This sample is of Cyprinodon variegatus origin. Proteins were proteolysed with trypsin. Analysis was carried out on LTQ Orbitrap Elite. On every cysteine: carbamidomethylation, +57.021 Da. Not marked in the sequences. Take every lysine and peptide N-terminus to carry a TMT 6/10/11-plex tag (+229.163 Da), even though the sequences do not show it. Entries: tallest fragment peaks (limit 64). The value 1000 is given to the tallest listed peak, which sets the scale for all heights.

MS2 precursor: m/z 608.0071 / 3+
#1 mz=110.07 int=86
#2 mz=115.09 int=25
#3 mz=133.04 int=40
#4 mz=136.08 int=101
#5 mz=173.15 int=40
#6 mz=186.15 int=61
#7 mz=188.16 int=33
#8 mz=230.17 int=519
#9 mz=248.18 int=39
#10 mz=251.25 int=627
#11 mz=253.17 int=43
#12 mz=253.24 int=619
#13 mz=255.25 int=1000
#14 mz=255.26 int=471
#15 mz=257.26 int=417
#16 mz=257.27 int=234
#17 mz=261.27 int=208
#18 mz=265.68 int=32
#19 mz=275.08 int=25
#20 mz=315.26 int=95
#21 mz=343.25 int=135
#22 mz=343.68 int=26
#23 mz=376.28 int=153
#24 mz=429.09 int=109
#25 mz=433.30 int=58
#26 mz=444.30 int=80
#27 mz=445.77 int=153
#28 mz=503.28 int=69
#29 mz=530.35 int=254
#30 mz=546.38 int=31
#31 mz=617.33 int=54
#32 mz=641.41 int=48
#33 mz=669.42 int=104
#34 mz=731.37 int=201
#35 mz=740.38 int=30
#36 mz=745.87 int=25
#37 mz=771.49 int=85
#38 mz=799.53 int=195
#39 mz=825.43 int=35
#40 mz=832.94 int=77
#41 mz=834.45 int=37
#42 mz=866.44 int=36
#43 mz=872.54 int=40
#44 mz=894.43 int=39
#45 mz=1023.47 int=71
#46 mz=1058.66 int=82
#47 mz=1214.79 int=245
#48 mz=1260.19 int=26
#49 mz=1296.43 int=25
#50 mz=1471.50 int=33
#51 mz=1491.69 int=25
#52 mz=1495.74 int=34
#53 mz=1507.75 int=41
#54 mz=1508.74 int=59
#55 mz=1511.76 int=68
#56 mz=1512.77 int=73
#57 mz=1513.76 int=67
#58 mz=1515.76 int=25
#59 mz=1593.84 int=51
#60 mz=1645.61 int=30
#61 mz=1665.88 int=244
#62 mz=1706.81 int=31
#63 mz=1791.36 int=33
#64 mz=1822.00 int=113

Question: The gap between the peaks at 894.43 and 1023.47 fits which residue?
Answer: The match is glutamate (E): gap 129.04, residue mass 129.04.

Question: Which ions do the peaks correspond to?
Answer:
376.28  y1
433.30  y2
530.35  y3
265.68  y3++
799.53  y5
740.38  y10++
343.25  b1
503.28  b2
617.33  b3
731.37  b4
894.43  b5
1023.47  b6
669.42  y4-NH3
315.26  a1
866.44  a5
1822.00  precursor
133.04  imm(C(cam))
136.08  imm(Y)
230.17  tag ion

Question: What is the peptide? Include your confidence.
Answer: LCNNYEIRPGK
How sure: almost certain